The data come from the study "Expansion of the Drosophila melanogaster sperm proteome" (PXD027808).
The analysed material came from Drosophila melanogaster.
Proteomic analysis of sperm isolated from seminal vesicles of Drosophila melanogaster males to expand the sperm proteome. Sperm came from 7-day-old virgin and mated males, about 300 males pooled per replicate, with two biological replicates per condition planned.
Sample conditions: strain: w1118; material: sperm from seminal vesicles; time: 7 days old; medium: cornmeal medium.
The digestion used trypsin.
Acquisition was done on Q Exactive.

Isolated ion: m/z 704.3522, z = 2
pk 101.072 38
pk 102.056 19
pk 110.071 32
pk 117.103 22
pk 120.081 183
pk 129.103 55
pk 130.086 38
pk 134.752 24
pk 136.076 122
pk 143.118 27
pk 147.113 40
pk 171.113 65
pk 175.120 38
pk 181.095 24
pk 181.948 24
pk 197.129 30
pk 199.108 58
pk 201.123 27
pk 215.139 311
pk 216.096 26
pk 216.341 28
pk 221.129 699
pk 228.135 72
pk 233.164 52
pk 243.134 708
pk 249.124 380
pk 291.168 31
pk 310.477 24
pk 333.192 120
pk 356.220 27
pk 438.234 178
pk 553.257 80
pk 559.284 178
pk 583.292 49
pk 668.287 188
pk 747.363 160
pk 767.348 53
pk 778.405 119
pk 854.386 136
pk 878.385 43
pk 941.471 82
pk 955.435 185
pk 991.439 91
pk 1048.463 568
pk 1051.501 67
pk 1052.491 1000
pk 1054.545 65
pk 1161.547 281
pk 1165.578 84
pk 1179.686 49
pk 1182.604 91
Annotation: 147.11 y1 +K; 291.17 y3 +GS; 438.23 y4 +F; 553.26 y5 +D; 668.29 y6 +N(+0.98); 767.35 y7 +V; 854.39 y8 +S; 955.44 y9 +T; 1052.49 y10 +P; 1165.58 y11 +L; 583.29 y11(2+); 243.13 b2 +IE; 356.22 b3 +L; 129.10 y1-H2O; 130.09 y1-NH3; 215.14 a2; 171.11 int PT-CO; 181.10 int PT-H2O; 199.11 int PT; 102.06 immonium E; 120.08 immonium F
Leading candidate: IELPTSVN(+0.98)DFGSK [99%]
Molecular formula: C62H98N14O23
Theoretical neutral mass: 1406.6929 Da
Precursor error: -2.2 ppm
Intensity explained: 50%
Backbone bonds with an ion: 10 of 12
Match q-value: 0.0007
Source protein: Terribly reduced optic lobes, isoform BD (trol, A0ACD4DAU3)
Residues: 299-311
Protein's organism: Drosophila melanogaster